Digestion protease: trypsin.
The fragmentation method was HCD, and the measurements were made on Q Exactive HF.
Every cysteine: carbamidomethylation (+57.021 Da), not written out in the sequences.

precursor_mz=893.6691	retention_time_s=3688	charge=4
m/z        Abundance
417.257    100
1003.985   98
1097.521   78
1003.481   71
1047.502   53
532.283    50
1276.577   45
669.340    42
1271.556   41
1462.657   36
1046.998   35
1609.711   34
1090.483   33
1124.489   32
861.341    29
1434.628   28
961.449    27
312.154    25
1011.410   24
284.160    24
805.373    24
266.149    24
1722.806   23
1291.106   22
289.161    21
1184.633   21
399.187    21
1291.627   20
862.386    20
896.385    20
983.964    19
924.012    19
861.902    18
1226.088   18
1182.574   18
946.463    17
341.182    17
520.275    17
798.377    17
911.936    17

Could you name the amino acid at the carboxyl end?
Lysine (K)

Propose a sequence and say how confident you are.
ESISSCNTIESGITSPSVLFWWEYEHN[+0.9840]NRK
Confidence: 95%
Runners-up: none found

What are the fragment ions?
int PSV-H2O = 266.149, int PSV = 284.160, b3-H2O = 312.154, b4-H2O = 399.187, y3 = 417.257, y4 = 532.283, y5 = 669.340, y6 = 798.377, y11++ = 805.373, b8-H2O = 861.341, y12++ = 861.902, y7 = 961.449, y15++ = 1003.481, y15++ isotope = 1003.985, y16++ = 1046.998, y16++ isotope = 1047.502, y8 = 1090.483, y17++ = 1097.521, y19++ = 1182.574, y20++ = 1226.088, y9 = 1276.577, y10 = 1462.657, y11 = 1609.711, y12 = 1722.806

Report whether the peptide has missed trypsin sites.
missed=1; after R29.

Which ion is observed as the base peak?
The peak at m/z 417.257 is the ion y3, which here means the last 3 residues (NRK), charge 1+.